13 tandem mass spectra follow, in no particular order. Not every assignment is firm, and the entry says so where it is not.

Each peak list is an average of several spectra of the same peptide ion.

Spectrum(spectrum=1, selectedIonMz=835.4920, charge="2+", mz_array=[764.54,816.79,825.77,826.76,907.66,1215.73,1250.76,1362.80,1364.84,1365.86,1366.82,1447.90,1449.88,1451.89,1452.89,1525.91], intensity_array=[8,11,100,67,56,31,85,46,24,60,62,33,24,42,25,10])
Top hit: [iTRAQ8plex]-DMIVTNLGAK[iTRAQ8plex], low, 60%
Annotated peaks: 907.66 is y6 | 1250.76 is y9

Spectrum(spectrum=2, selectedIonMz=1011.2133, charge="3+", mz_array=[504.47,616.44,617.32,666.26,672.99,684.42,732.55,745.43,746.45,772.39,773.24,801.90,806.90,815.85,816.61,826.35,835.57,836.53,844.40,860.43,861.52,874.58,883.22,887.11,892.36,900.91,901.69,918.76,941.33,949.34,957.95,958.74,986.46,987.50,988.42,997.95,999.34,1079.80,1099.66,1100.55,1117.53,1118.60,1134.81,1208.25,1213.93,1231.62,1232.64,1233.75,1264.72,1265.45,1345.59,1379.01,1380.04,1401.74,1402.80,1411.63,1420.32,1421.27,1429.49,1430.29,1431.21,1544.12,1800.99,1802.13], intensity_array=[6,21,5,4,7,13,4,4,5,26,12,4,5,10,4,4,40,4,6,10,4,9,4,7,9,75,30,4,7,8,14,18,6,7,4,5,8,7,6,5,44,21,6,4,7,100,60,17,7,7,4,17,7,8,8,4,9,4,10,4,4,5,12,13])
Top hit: [iTRAQ8plex]-AQDLQGSLPTDLSGLPFLQELDLTR, high, 99%
Theoretical neutral mass: 3030.6180 Da
Protein: Probable leucine-rich repeat receptor-like serine/threonine-protein kinase At3g14840 (LRR-RLK, C0LGN2)
Annotated peaks: 616.44 is y10 2+ | 672.99 is y11 2+ | 746.45 is y6 | 772.39 is b12 2+ | 801.90 is y14 2+ | 806.90 is b13-H2O 2+ | 815.85 is b13 2+ | 835.57 is b14-H2O 2+ | 844.40 is b14 2+ | 860.43 is b5 | 861.52 is b5 M+1 | 874.58 is y7 | 900.91 is b15 2+ | 957.95 is y17 2+ | 986.46 is b7-H2O | 1079.80 is b18 2+ | 1099.66 is b8-H2O | 1117.53 is b8 | 1118.60 is b8 M+1 | 1208.25 is b20 2+ | 1231.62 is y10 | 1232.64 is y10 M+1 | 1379.01 is b23 2+ | 1401.74 is y12 | 1402.80 is y12 M+1 | 1420.32 is b24-H2O 2+ | 1429.49 is b24 2+ | 1800.99 is b15 | 1802.13 is b15 M+1

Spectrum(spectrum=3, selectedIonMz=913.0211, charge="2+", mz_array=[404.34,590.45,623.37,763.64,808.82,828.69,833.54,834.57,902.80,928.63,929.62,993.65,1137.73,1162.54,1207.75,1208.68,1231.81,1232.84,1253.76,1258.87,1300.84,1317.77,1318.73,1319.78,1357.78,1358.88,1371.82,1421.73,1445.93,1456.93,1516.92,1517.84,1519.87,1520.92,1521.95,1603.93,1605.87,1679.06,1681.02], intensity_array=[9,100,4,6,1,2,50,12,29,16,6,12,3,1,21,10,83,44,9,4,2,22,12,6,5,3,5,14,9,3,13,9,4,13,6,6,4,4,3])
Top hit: [iTRAQ8plex]-VVDAM[Oxidation]GVPIDGK[iTRAQ8plex], fairly high, 90%
Theoretical neutral mass: 1824.0276 Da
Protein: ATP synthase subunit alpha, mitochondrial (ATPA, P92549)
Annotated peaks: 404.34 is b1 | 590.45 is a3 | 623.37 is y3 | 833.54 is y5 | 834.57 is y5 M+1 | 1207.75 is y9 | 1208.68 is y9 M+1 | 1317.77 is b10 | 1318.73 is b10 M+1 | 1357.78 is b11-NH3 | 1358.88 is b11-NH3 M+1 | 1421.73 is y11

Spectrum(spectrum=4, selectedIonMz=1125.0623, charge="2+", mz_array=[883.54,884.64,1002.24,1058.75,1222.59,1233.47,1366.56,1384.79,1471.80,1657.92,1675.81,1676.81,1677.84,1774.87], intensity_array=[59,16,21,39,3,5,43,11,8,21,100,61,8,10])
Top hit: [iTRAQ8plex]-GLVPLVGSNNESWC[Carbamidomethyl]QGLD, fairly high, 90%
Theoretical neutral mass: 2248.1101 Da
Protein: Fructose-bisphosphate aldolase 2, chloroplastic (FBA2, Q944G9)
Annotated peaks: 883.54 is b6 | 884.64 is b6 M+1 | 1222.59 is y10 | 1366.56 is y12 | 1384.79 is b11 | 1471.80 is b12 | 1657.92 is b13 | 1675.81 is y15 | 1676.81 is y15 M+1 | 1774.87 is y16

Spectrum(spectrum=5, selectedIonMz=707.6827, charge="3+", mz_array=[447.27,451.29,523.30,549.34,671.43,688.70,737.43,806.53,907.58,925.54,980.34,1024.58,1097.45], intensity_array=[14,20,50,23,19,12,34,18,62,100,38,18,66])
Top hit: [iTRAQ8plex]-GFEVSTVGEEMQHNPR, fairly high, 90%
Theoretical neutral mass: 2120.0264 Da
Protein: Persulfide dioxygenase ETHE1 homolog, mitochondrial (GLY3, Q9C8L4)
Annotated peaks: 523.30 is y4 | 549.34 is y9 2+ | 737.43 is b4 | 806.53 is b5-H2O | 907.58 is b6-H2O | 925.54 is b6 or b14 2+ | 1024.58 is b7 | 1097.45 is y9

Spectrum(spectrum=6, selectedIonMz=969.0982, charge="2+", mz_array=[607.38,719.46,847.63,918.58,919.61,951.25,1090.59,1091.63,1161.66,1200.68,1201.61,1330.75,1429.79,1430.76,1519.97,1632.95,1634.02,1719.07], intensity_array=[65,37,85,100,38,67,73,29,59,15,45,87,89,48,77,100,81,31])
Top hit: [iTRAQ8plex]-LSTLQALEGIVGK[iTRAQ8plex], high, 99%
Theoretical neutral mass: 1936.1818 Da
Protein: 5-methyltetrahydropteroyltriglutamate--homocysteine methyltransferase 1 (MS1, O50008)
Annotated peaks: 607.38 is y3 | 719.46 is b4 | 847.63 is b5 | 918.58 is b6 | 919.61 is b6 M+1 | 1090.59 is y8 | 1091.63 is y8 M+1 | 1200.68 is b9-NH3 or y9-H2O | 1330.75 is b10 | 1429.79 is b11 | 1430.76 is b11 M+1 | 1519.97 is y12

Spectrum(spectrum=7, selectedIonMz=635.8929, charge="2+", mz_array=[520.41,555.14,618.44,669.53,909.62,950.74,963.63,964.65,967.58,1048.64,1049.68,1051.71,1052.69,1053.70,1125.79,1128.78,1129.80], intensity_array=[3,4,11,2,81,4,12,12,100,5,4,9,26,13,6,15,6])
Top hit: [iTRAQ8plex]-GPVIQSPIR, low, 60%
Annotated peaks: 909.62 is y8

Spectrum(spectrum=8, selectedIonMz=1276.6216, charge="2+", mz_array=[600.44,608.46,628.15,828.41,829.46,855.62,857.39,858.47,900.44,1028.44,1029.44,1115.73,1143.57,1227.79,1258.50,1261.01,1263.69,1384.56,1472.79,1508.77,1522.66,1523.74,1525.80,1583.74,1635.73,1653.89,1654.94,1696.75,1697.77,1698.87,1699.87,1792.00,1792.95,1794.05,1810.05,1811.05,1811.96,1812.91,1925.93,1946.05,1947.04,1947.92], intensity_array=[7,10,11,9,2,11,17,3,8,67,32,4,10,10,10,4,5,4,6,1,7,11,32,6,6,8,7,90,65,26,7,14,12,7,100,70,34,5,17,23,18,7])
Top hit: [iTRAQ8plex]-HWDLPQSLQDEYEGFLDR, fairly high, 90%
Theoretical neutral mass: 2551.2286 Da
Protein: Myrosinase 2 (TGG2, Q9C5C2)
Annotated peaks: 600.44 is a2 | 828.41 is a4 | 1028.44 is y8 | 1029.44 is y8 M+1 | 1143.57 is y9 | 1263.69 is b8-H2O | 1384.56 is y11 | 1635.73 is b11-H2O | 1653.89 is b11 | 1654.94 is b11 M+1 | 1696.75 is y14 | 1697.77 is y14 M+1 | 1792.00 is y15-H2O | 1792.95 is y15-H2O M+1 | 1810.05 is y15 | 1811.05 is y15 M+1 | 1946.05 is b13 | 1947.04 is b13 M+1

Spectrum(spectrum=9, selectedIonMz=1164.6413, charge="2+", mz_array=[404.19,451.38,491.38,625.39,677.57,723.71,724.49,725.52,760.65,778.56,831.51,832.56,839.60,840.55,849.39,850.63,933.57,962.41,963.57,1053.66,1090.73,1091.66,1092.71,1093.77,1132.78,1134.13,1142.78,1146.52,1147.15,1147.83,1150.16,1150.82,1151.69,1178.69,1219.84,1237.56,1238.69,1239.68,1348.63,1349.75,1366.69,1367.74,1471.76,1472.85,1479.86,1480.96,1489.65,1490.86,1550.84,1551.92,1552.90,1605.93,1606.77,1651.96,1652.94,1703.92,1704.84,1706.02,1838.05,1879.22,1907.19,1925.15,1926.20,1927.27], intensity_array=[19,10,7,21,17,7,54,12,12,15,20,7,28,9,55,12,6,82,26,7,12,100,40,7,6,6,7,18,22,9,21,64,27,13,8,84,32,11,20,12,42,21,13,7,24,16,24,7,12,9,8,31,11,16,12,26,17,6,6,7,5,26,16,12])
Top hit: [iTRAQ8plex]-VSGETAIESPTIDVSSK[iTRAQ8plex], high, 99%
Theoretical neutral mass: 2327.2681 Da
Protein: UDP-D-apiose/UDP-D-xylose synthase 2 (AXS2, Q9SGE0)
Annotated peaks: 404.19 is b1 | 451.38 is y1 | 491.38 is b2 | 625.39 is y3 | 677.57 is b4 | 724.49 is y4 | 725.52 is y4 M+1 | 778.56 is b5 | 831.51 is b6-H2O | 832.56 is b6-H2O M+1 | 839.60 is y5 | 840.55 is y5 M+1 | 849.39 is b6 | 962.41 is b7 | 963.57 is b7 M+1 | 1053.66 is y7 | 1091.66 is b8 | 1092.71 is b8 M+1 | 1132.78 is y8-H2O | 1150.82 is y8 | 1151.69 is y8 M+1 | 1178.69 is b9 | 1219.84 is y9-H2O | 1237.56 is y9 | 1238.69 is y9 M+1 | 1348.63 is y10-H2O or a11 | 1366.69 is y10 | 1367.74 is y10 M+1 | 1471.76 is b12-H2O | 1472.85 is b12-H2O M+1 | 1479.86 is y11 | 1480.96 is y11 M+1 | 1489.65 is b12 | 1550.84 is y12 | 1551.92 is y12 M+1 | 1651.96 is y13 | 1652.94 is y13 M+1 | 1703.92 is b14 | 1704.84 is b14 M+1 | 1838.05 is y15 | 1907.19 is y16-H2O | 1925.15 is y16 | 1926.20 is y16 M+1

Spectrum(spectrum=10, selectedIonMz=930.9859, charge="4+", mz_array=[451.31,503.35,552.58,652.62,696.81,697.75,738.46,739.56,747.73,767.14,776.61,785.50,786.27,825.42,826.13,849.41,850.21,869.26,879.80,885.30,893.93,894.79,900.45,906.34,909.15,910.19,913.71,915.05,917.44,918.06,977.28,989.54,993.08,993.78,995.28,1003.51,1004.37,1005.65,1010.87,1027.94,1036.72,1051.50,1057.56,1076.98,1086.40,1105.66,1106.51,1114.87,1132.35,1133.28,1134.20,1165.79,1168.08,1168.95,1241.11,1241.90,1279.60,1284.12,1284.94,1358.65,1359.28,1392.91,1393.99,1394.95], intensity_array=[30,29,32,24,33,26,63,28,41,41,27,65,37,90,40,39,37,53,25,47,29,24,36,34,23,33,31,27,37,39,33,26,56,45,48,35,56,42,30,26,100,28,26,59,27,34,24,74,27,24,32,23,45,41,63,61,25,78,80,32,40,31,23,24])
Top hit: [iTRAQ8plex]-TTPGGFLITEATGVSDTAQGYQDTPGIWTK[iTRAQ8plex], fairly high, 90%
Theoretical neutral mass: 3719.9144 Da
Protein: 12-oxophytodienoate reductase 1 (OPR1, Q8LAH7)
Annotated peaks: 451.31 is y1 | 503.35 is y6 2+ | 552.58 is y2 | 738.46 is y3 | 739.56 is y3 M+1 | 869.26 is b15 2+ | 977.28 is b17 2+ | 993.08 is y15 2+ | 1005.65 is y6 | 1036.72 is y16 2+ | 1086.40 is y17 2+ | 1114.87 is y18 2+ | 1358.65 is b24 2+ | 1392.91 is b11 | 1393.99 is b11 M+1

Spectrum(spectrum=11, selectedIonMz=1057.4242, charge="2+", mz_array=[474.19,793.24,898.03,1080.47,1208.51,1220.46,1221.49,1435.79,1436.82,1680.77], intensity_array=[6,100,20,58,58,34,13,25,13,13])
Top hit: [iTRAQ8plex]-DDDDEWQINDEDWD, fairly high, 90%
Theoretical neutral mass: 2112.8339 Da
Protein: Rubisco accumulation factor 1.1, chloroplastic (RAF1.1, Q9LKR8)
Annotated peaks: 793.24 is y6 | 1080.47 is b6 | 1208.51 is b7 | 1220.46 is y9 | 1221.49 is y9 M+1 | 1435.79 is b9 | 1436.82 is b9 M+1

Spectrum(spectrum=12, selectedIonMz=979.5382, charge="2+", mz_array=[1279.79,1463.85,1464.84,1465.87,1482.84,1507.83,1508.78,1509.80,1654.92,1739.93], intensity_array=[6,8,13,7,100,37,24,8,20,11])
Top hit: [iTRAQ8plex]-GDPTYLVVENDK[iTRAQ8plex], low, 60%
Annotated peaks: 1463.85 is y10-H2O | 1464.84 is y10-NH3 | 1465.87 is y10-NH3 M+1 | 1507.83 is b11 | 1508.78 is b11 M+1

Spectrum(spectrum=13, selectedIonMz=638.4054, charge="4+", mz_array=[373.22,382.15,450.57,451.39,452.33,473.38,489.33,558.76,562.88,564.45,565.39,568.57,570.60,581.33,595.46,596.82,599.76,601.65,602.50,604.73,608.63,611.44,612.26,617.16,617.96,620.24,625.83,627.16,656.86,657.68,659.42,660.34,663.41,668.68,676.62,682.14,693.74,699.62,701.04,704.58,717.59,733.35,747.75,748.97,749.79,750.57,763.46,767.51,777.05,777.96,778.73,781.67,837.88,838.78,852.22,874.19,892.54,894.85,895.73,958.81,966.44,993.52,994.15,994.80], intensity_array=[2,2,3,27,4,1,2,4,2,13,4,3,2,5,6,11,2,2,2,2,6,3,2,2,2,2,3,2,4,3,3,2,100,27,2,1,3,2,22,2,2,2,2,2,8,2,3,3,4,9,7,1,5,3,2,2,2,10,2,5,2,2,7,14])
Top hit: [iTRAQ8plex]-AILN[Deamidated]SVK[iTRAQ8plex]PELLQALK[iTRAQ8plex], high, 99%
Theoretical neutral mass: 2549.5924 Da
Protein: ATP synthase subunit alpha, mitochondrial (ATPA, P92549)
Annotated peaks: 451.39 is y1 | 452.33 is y1 M+1 | 564.45 is y2 | 565.39 is y2 M+1 | 608.63 is y8 2+ | 663.41 is b13 3+ | 668.68 is b7 2+ | 763.46 is y4 | 894.85 is b11 2+ | 958.81 is b12 2+ | 994.15 is b13 2+

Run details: The specimen is from Arabidopsis thaliana. Tandem mass spectra were obtained by CID. Fragment tolerance: 0.5 m/z.